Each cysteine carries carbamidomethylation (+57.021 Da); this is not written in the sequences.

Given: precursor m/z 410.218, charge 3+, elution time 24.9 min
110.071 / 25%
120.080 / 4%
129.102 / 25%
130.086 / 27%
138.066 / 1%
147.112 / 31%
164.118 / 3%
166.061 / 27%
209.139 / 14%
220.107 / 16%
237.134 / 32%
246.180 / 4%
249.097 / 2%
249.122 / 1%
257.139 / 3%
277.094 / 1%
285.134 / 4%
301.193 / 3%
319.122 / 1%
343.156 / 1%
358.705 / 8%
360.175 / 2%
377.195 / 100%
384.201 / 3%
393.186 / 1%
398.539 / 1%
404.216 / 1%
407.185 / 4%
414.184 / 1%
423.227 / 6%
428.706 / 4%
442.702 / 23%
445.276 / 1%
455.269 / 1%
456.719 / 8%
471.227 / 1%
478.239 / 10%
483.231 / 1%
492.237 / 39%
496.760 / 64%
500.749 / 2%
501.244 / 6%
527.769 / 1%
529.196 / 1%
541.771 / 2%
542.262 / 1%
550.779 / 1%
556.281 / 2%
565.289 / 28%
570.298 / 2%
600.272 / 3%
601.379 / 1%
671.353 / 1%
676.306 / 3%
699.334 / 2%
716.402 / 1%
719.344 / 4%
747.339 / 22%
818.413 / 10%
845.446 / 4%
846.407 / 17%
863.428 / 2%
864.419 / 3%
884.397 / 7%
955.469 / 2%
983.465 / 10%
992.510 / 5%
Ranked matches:
  VHFEDRGAAVK (confidence 0.99)
Monoisotopic mass: 1227.6360 Da
Intensity explained: 71%
Bond coverage: 9 of 10
Species: Homo sapiens
Neutral mass: 1227.632 Da
Peaks accounted for: y10+++ 377.195; y9++ 496.760; b9++ 492.237; b2 237.134; y1 147.112; y10++ 565.289; y1-NH3 130.086; y1-H2O 129.102; H immonium 110.071; a2 209.139; b9 983.465; b8++ 456.719; y7++ 358.705; y8++ 423.227; y9 992.510; y8 845.446; F immonium 120.080; y2 246.180; internal HF 285.134; internal HF-CO 257.139; y6++ 301.193; b3 384.201; b10++ 541.771; a9 955.469; y10-H2O++ 556.281; y5 445.276; prec-H2O+++ 404.216; b9-H2O++ 483.231; y7 716.402; y6 601.379

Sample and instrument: Organism: Homo sapiens. The fragmentation method was HCD.